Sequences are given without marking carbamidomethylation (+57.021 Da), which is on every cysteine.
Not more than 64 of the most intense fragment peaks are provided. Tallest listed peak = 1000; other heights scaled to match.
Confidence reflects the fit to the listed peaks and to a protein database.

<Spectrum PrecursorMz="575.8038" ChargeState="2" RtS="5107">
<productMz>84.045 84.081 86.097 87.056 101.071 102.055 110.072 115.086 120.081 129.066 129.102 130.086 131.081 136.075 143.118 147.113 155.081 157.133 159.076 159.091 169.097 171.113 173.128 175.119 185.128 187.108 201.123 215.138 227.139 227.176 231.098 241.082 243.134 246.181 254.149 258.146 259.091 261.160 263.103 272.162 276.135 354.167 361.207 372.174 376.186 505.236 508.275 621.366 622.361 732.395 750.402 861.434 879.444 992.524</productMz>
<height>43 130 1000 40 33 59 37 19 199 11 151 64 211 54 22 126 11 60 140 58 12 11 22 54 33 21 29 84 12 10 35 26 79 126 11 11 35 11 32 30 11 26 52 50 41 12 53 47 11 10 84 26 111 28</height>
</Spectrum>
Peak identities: y1 +K = 147.113; y2 +V = 246.181; y3 +D = 361.207; y4 +F = 508.275; y5 +L = 621.366; y6 +E = 750.402; y7 +E = 879.444; y8 +I = 992.524; b2 +SA = 159.076; b3 +I = 272.162; y1-H2O = 129.102; y1-NH3 = 130.086; y6-H2O = 732.395; y7-H2O = 861.434; b3-H2O = 254.149; a2 = 131.081; int. AI-CO = 157.133; int. AI = 185.128; int. IE-CO = 215.138; int. EE-CO = 231.098; int. EE-H2O = 241.082; int. IE = 243.134; int. EE = 259.091; int. LF = 261.160; int. FD = 263.103; int. IEE-H2O = 354.167; int. IEE = 372.174; int. LFD = 376.186; Imm-E-H2O = 84.045; Imm-K-NH3 = 84.081; Imm-L/I = 86.097; Imm-E = 102.055; Imm-F = 120.081
Proposed peptide: SAIEELFDVK - almost certain
Formula: C52H83N11O18; Calculated mass: 1149.5918 Da; Precursor mass error: +1.1 ppm; Matched intensity: 87%; Backbone bonds with an ion: 8 of 9; Protein: Large ribosomal subunit protein uL23c (rpl23, G9FI65); Position in protein: 45-54; Taxon: Phaeocystis antarctica

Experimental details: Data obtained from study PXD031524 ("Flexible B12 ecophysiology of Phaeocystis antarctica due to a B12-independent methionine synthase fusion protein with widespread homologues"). Source organism: Phaeocystis antarctica. Protease: trypsin. The experiment used Q Exactive as its mass spectrometer.